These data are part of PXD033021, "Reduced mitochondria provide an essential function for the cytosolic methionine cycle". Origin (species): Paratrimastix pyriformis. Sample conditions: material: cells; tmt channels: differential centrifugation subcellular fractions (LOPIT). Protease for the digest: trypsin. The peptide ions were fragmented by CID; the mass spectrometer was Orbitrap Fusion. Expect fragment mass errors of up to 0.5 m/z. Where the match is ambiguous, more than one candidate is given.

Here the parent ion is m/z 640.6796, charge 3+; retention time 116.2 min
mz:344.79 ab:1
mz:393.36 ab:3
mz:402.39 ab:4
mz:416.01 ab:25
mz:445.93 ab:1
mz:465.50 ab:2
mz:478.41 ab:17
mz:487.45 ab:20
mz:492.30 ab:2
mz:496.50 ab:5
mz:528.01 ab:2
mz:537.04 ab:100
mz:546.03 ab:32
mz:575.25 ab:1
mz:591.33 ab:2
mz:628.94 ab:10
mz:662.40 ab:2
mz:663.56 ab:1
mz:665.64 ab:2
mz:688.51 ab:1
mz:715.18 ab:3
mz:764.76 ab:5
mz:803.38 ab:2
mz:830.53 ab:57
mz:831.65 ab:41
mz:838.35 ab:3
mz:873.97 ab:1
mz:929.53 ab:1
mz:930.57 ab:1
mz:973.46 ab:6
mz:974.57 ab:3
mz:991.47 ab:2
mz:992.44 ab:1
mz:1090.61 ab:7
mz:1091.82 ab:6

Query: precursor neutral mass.
Using (m/z − 1.00728) × 3, the mass is 1919.017 Da.

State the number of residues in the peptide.
A total of 16 residues.

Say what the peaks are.
y3 393.36
y4 492.30
y5 591.33
y6 662.40
y8 830.53
y8²⁺ 416.01
y9 929.53
y9²⁺ 465.50
b3 575.25
b5 803.38
b7 991.47
b8 1090.61
b8²⁺ 546.03
b7-H2O 973.46
b7-H2O²⁺ 487.45
b8-H2O²⁺ 537.04
y6+i 663.56
b7-H2O+i 974.57
b7+i 992.44

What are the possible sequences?
(+229.16)-ANC(+57.02)IDSTVPAAVVFAR
Estimated probability: 0.99

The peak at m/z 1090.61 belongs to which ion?
At m/z 1090.61 the ion is b8, which denotes the first 8 residues (ANCIDSTV), charge 1+.

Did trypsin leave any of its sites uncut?
There are none.

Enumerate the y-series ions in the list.
y3, y4, y5, y6, y8 and y9.

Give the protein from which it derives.
rRNA 2'-O-methyltransferase fibrillarin (PAPYR_3237, A0ABQ8UQ75), residues 256 to 271.